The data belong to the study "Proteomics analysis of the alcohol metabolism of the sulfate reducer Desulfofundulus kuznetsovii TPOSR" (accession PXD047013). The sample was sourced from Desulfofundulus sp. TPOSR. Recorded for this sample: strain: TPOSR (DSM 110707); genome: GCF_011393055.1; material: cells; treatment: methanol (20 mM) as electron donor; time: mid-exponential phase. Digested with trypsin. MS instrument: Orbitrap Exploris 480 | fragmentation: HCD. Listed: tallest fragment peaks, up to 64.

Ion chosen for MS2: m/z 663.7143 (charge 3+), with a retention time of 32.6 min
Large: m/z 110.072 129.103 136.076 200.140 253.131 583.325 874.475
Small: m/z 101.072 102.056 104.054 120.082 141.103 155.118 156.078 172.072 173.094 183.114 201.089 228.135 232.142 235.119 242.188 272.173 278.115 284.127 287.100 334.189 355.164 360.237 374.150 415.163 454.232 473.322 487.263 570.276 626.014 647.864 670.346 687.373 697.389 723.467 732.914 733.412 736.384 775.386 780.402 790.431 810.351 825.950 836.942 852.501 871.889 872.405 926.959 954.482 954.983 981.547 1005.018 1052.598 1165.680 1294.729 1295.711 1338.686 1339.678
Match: LKPADAVEIAEEHLLKGR
Reliability: firm
Also possible: none found
Mods: none; Formula: C88H149N25O27; Theoretical neutral mass: 1988.1055 Da; Bond coverage: 13 of 17; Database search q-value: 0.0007; Measured neutral mass: 1988.121 Da; Specificity: one end was not made by the enzyme; Order taken from the database: A6-V7, H13-L14, G17-R18
Assigned peaks: E immonium = 102.056, H immonium = 110.072, y2 = 232.142, b2 = 242.188, int(PAD) = 284.127, int(PADA) = 355.164, y3 = 360.237, int(PADAV) = 454.232, y4 = 473.322, y17+++ = 626.014, y11++ = 647.864, y6 = 723.467, y13++ = 732.914, y13++ M+1 = 733.412, y14++ = 790.431, y15++ = 825.950, y16++ = 874.475, y8 = 981.547, y9 = 1052.598, y10 = 1165.680, y11 = 1294.729